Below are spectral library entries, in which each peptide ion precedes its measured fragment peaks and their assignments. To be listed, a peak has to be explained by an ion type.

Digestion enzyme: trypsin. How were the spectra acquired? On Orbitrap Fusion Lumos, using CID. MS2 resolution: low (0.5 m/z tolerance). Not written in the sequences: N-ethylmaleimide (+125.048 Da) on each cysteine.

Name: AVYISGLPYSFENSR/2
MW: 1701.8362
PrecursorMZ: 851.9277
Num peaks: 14
334.12 49 b3
505.19 27 y4
534.07 45 b5
591.06 128 b6
652.10 65 y5
676.17 124 a7 or y12-18(2+)
686.10 154 b7-18
686.99 41 b7-18 isotope
704.15 422 b7
964.34 37 b9
999.25 999 y8
1169.42 114 y10
1256.44 141 y11
1528.49 36 b14
Estimated confidence: very strong

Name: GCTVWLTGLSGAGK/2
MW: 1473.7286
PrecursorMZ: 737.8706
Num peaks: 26
332.09 148 y4
387.05 129 b3
419.08 260 y5
458.01 95 a4
468.01 320 b4-18
485.84 141 b4
531.95 119 y6
589.08 686 y7
644.10 207 a5
671.92 213 b5
690.12 623 y8
709.24 69 y13(2+)
728.76 389 precursor-18(2+)
767.02 245 b6-18
785.11 257 b6
803.19 414 y9
868.13 219 b7-18
886.32 307 b7
943.12 100 b8
971.40 74 y10-18
989.33 999 y10
1056.28 223 b9
1088.47 111 y11
1143.36 148 b10
1189.53 183 y12
1271.33 186 b12
Estimated confidence: very strong